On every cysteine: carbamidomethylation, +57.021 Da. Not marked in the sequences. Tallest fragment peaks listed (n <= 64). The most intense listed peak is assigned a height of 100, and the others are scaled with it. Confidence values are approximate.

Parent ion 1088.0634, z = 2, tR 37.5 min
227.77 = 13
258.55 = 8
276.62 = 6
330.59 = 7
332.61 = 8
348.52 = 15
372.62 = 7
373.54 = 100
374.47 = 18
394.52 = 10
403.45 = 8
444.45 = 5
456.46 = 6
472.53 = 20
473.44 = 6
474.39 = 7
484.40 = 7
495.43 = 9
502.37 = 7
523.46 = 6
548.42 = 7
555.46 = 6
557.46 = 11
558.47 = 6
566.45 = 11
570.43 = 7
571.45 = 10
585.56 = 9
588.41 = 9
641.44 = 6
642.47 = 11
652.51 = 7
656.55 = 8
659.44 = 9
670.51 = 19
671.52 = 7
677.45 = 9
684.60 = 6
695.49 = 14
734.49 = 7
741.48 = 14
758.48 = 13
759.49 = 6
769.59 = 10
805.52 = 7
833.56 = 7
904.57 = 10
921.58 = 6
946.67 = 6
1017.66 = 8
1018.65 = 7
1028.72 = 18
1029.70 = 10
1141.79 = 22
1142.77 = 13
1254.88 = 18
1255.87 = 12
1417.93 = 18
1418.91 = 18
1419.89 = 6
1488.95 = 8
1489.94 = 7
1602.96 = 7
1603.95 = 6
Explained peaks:
y(3) 373.54
y(4) 472.53
y(5) 585.56
y(6) 684.60
y(9) 1028.72
y(10) 1141.79
y(10)²⁺ 571.45
y(11) 1254.88
y(12) 1417.93
y(13) 1488.95
y(14) 1602.96
b(5) 502.37
b(8) 758.48
b(9) 921.58
b(5)-H2O 484.40
b(6)-H2O 555.46
b(7)-NH3 670.51
b(8)-NH3 741.48
b(9)-NH3 904.57
b(10)-NH3 1017.66
a(5) 474.39
a(7) 659.44
y(3) M+1 374.47
y(4) M+1 473.44
b(7)-NH3 M+1 671.52
b(8) M+1 759.49
b(10)-NH3 M+1 1018.65
y(9) M+1 1029.70
y(10) M+1 1142.77
y(11) M+1 1255.87
y(12) M+1 1418.91
y(13) M+1 1489.94
y(14) M+1 1603.95
Proposed peptides:
  VASEDANAYILSQEVLVPEK: 99%
PTMs: none | Theoretical neutral mass: 2174.1107 Da | Matched intensity: 64% | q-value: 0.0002

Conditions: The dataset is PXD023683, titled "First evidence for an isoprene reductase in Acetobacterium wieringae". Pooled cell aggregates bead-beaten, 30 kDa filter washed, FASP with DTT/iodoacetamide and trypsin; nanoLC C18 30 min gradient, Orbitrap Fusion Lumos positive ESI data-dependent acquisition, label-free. Sample conditions: organism: enrichment culture (Acetobacterium wieringae and Comamonas sp.); material: cells; medium: H2/bicarbonate minimal medium; treatment: isoprene; time: 10 days. The sample was digested using trypsin. The instrument in this experiment was Orbitrap Fusion Lumos; ions were fragmented by HCD. Fragment masses are of low resolution, good to about 0.5 m/z.